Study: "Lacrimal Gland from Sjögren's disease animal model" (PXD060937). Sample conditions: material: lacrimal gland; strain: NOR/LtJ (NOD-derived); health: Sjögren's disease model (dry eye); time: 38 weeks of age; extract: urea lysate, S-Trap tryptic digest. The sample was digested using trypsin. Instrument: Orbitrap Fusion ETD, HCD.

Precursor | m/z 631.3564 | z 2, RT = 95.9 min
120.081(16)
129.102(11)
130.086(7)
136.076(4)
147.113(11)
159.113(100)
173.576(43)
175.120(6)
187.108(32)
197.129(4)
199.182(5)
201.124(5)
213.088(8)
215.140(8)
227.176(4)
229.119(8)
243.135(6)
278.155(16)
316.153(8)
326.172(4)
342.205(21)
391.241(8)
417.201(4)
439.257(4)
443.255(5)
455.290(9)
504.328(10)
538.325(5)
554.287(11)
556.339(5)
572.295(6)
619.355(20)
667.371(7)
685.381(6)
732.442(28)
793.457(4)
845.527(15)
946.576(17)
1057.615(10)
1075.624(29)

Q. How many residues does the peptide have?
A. 11 residues.

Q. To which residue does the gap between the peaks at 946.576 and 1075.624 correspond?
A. The spacing of 129.048 matches glutamate (E), whose residue mass is 129.043.

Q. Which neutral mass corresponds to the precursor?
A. 1260.698 Da, obtained as 2 × (m/z − 1.00728).

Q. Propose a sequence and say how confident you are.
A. SVETLLDLIMK [0.99]

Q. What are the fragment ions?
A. 129.10 = y1-H2O | 130.09 = y1-NH3 | 147.11 = y1 | 159.11 = a2 | 187.11 = b2 | 197.13 = TL-H2O internal | 199.18 = LL-CO internal | 201.12 = VE-CO internal | 215.14 = TL internal | 227.18 = LL internal | 229.12 = VE internal | 278.16 = y2 | 316.15 = b3 | 342.21 = LLD internal | 391.24 = y3 | 417.20 = b4 | 443.26 = VETL internal | 455.29 = LLDL internal | 504.33 = y4 | 619.36 = y5 | 732.44 = y6 | 845.53 = y7 | 946.58 = y8 | 1057.62 = y9-H2O | 1075.62 = y9

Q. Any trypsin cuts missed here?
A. None.

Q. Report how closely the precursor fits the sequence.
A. Calculation gives m/z 631.3572, hence an error of -1.3 ppm.